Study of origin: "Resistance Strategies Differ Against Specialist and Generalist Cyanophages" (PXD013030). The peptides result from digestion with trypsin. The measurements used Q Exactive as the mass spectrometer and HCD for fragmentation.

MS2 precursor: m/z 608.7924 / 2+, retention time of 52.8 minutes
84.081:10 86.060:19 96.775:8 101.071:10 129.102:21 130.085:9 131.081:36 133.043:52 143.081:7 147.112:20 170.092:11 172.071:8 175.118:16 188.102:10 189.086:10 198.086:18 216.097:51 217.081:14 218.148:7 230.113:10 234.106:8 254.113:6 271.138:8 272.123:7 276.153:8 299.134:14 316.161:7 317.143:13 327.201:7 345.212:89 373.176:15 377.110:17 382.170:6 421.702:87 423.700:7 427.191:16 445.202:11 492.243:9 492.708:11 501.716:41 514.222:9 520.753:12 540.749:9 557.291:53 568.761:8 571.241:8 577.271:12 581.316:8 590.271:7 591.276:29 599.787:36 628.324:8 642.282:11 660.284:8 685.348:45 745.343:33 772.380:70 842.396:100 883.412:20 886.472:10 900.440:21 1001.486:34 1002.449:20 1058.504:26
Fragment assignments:
- y1 +K, 147.112
- y3 +PT, 345.212
- y5 +PD, 557.291
- y6 +A, 628.324
- y7 +G, 685.348
- y8 +S, 772.380
- y9 +Q, 900.440
- y10 +T, 1001.486
- y11 +G, 1058.504
- b2 +(cam)-TG, 216.097
- b3 +T, 317.143
- b4 +Q, 445.202
- y1-H2O, 129.102
- y1-NH3, 130.085
- y3-H2O, 327.201
- y9-NH3, 883.412
- y10-H2O^2, 492.243
- y11-H2O^2, 520.753
- b2-H2O, 198.086
- b3-H2O, 299.134
- b4-H2O, 427.191
- b5-H2O, 514.222
- b6-H2O, 571.241
- b7-H2O, 642.282
- a1, 131.081
- a2, 188.102
- p-H2O^2, 599.787
- internal TQ, 230.113
- immonium K-NH3, 84.081
- immonium Q, 101.071
What it could be:
* (cam)-TGTQSGAPDPTK	leaning, 80%
Measured neutral mass: 1215.570 Da